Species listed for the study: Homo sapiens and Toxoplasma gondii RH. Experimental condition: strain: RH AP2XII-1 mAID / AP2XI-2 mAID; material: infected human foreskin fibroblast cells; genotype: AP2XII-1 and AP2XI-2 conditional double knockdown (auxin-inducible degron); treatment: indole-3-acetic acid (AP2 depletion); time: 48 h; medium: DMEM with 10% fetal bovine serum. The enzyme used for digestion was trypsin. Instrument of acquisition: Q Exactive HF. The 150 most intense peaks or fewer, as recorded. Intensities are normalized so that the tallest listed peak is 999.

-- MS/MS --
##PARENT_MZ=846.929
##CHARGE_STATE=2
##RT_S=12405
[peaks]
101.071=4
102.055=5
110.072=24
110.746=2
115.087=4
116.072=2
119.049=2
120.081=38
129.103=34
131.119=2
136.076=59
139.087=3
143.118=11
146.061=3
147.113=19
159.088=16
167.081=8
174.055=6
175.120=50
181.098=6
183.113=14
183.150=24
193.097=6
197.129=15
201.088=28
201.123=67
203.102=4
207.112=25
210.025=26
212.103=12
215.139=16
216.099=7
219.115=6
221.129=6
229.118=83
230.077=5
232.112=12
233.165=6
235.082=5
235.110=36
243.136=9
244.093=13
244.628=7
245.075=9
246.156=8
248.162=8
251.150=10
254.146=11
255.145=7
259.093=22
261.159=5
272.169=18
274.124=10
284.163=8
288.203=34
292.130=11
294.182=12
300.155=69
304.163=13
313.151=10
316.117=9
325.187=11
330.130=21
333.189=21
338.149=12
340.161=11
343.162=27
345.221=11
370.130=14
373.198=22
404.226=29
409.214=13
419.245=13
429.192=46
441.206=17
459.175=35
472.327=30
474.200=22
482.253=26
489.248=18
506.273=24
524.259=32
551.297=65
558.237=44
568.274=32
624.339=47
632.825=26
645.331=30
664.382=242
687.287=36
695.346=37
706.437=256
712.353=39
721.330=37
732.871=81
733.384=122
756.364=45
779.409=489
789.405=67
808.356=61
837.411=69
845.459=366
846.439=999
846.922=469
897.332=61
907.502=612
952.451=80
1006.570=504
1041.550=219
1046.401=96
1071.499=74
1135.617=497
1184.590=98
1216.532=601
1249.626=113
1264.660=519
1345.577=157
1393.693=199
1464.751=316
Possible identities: {"DLAEEEVKDLFASAR": "99%"}
PTMs: none | Chemical formula: C73H117N19O27 | Calculated monoisotopic mass: 1691.8366 Da | Bonds covered: 14 of 14 | Species: Toxoplasma gondii | Order taken from the database: none
Explained peaks:
m/z 907.502: y8
m/z 1264.660: y11
m/z 1006.570: y9
m/z 1135.617: y10
m/z 779.409: y7
m/z 846.922: parent^2
m/z 1464.751: y13
m/z 664.382: y6
m/z 1393.693: y12
m/z 229.118: b2
m/z 732.871: y13^2
m/z 300.155: b3
m/z 789.405: y14^2
m/z 201.123: a2
m/z 551.297: y5
m/z 175.120: y1
m/z 429.192: b4
m/z 558.237: b5
m/z 120.081: imm(F)
m/z 687.287: b6
m/z 459.175: int. AEEE
m/z 645.331: b11^2
m/z 404.226: y4
m/z 201.088: int. AE
m/z 632.825: y11^2
m/z 259.093: int. EE
m/z 330.130: int. AEE
m/z 333.189: y3
m/z 246.156: y2
m/z 233.165: int. LF-CO
m/z 219.115: int. FA
m/z 261.159: int. LF
m/z 102.055: imm(E)